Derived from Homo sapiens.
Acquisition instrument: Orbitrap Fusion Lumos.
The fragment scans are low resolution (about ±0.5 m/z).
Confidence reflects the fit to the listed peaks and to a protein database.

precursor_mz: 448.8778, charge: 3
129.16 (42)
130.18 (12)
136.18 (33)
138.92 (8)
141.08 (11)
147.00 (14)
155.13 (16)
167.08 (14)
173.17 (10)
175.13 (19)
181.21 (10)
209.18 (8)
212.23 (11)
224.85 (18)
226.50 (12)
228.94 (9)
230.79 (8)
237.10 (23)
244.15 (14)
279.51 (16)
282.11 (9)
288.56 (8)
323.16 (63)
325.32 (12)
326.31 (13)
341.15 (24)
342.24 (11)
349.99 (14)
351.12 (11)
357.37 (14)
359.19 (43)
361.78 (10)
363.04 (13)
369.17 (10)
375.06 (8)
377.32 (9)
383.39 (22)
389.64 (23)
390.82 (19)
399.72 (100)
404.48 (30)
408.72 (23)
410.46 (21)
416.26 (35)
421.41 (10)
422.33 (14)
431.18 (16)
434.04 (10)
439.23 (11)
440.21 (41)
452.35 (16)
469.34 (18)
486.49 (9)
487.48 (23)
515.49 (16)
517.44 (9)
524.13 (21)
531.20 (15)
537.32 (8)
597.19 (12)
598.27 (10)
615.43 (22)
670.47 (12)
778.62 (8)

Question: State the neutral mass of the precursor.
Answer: The neutral mass is 1343.612 Da, from (m/z − 1.00728) × 3.

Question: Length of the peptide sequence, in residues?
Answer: A total of 11 residues.

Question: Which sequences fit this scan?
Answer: QAS[Phospho]VTYQKPDK (prob. 85%); QASVT[Phospho]YQKPDK (prob. 10%)

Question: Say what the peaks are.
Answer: 147.00 (y1+) | 359.19 (y3+) | 487.48 (y4+) | 615.43 (y5+) | 440.21 (y7++) | 129.16 (y1-H2O+) | 469.34 (b5-H3PO4+ or y4-H2O+) | 416.26 (p-H3PO4+++) | 136.18 (imm Y)

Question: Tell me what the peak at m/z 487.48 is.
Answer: The signal at m/z 487.48 corresponds to y4+, namely the last 4 residues (KPDK), charge 1+.

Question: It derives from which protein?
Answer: Syndecan-3 (SDC3, O75056), residues 426 to 436.